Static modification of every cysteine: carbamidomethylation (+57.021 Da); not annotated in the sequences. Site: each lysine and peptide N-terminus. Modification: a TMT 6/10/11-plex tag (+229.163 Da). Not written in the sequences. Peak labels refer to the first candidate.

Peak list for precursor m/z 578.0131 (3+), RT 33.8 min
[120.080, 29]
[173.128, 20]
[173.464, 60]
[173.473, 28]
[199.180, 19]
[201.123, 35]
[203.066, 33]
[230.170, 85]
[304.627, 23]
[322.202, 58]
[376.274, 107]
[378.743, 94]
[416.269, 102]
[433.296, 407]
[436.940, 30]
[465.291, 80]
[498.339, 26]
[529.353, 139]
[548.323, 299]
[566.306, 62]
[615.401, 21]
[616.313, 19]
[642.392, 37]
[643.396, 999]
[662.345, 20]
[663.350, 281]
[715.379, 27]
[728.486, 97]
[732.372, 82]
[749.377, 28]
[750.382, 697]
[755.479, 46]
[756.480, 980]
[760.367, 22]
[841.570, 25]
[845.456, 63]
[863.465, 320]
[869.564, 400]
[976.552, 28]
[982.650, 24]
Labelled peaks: 173.128 -> internal LS-CO; 201.123 -> internal LS; 203.066 -> internal SD; 230.170 -> whole tag; 376.274 -> y1; 416.269 -> b2; 433.296 -> y2; 529.353 -> b3; 548.323 -> y3; 615.401 -> a4; 643.396 -> b4; 663.350 -> y4; 728.486 -> a5; 732.372 -> y5-H2O; 750.382 -> y5; 756.480 -> b5; 841.570 -> a6; 845.456 -> y6-H2O; 863.465 -> y6; 869.564 -> b6; 976.552 -> y7; 982.650 -> b7
Peptide: SVLNLLLSDDGK
Chance of being right: 0.99
Precursor mass error: -0.5 ppm | Intensity explained: 88% | Backbone bonds with an ion: 10 of 11 | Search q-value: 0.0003 | Measured neutral mass: 1731.017 Da | Order not fixed by the main ion series: S1-V2

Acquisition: The sample was obtained from Thermochaetoides thermophila. Experimental condition: strain: CGMCC 3.17990; material: mycelium; medium: CCM medium; time: 3 days growth; temperature: 30, 50 and 55 °C mixed in one TMT set; fraction: 13. Enzyme: trypsin. The instrument in this experiment was Q Exactive Plus; ions were fragmented by HCD.